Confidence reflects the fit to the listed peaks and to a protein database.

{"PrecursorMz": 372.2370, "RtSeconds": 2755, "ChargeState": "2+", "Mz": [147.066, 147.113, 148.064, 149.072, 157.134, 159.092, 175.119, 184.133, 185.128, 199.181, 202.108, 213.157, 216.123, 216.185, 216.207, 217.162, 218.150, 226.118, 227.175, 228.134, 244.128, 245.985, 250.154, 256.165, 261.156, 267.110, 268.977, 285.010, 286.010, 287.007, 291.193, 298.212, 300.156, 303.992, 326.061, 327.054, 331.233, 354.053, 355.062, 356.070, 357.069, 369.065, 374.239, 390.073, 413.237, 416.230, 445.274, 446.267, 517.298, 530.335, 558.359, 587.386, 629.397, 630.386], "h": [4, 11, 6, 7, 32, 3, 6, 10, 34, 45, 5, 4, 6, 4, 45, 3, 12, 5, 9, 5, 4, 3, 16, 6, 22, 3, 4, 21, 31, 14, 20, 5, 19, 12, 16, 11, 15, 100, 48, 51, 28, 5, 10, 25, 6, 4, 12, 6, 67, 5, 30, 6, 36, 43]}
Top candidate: LLADLAK
Reliability: probable, 95%
Next best: none in contention
Error: +0.7 ppm; Bond coverage: 6 of 6; Source protein: NmrA-like family domain-containing protein 1 (NMRAL1, Q0VCN1); Protein's organism: Bos taurus; Neutral mass: 742.459 Da
Fragment matches: 147.113 is y1+, 199.181 is a2+, 218.150 is y2+, 227.175 is b2+, 298.212 is b3+, 300.156 is internal LAD, 331.233 is y3+, 413.237 is b4+, 517.298 is y5+, 630.386 is y6+

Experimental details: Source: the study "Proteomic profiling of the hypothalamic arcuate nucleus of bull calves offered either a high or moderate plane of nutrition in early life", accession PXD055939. Species sampled: Bos taurus. Tissue homogenised with beads, protein extracted and digested with the PreOmics iST kit; peptides in 3% acetonitrile/0.1% formic acid analysed by label-free nanoLC-MS/MS on an M-Class UPLC coupled to a Q Exactive HF-X; MaxQuant/Andromeda search. The sample was digested using trypsin. Fragmentation was done with HCD.